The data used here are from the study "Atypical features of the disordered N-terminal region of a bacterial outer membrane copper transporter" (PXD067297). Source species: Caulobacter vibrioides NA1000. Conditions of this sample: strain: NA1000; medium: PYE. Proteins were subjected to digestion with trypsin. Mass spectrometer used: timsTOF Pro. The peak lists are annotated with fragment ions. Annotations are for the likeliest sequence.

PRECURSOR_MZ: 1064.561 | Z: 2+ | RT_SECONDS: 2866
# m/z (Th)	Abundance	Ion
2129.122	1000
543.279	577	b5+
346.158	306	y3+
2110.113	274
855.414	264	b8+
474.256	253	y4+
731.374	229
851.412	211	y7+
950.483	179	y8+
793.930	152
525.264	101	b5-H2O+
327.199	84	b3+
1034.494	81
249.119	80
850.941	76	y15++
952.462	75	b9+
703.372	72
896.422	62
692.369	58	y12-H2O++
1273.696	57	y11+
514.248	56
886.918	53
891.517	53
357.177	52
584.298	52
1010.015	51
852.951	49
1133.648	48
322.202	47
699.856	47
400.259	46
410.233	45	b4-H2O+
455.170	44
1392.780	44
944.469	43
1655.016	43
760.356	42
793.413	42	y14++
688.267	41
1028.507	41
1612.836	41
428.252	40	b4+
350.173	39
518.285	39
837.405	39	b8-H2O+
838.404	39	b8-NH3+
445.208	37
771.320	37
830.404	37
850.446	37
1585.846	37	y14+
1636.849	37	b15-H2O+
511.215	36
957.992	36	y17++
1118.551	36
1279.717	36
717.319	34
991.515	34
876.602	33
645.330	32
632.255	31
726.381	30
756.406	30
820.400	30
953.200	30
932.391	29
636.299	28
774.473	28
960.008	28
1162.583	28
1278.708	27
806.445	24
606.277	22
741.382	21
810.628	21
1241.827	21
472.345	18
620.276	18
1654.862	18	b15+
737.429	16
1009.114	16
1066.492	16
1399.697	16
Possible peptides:
1. VNLTDPSQPLLVDYVKPTE, 99%
Modifications: none; Elemental formula: C96H154N22O32; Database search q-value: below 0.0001; Protein match: Thiazole synthase (thiG, B8GWN0); Location: 61-79; Measured neutral mass: 2127.107 Da; Cleavage: one end was not made by the enzyme; Residues whose order the peaks leave open: V1-N2, P6-Q8, D13-V15, P17-E19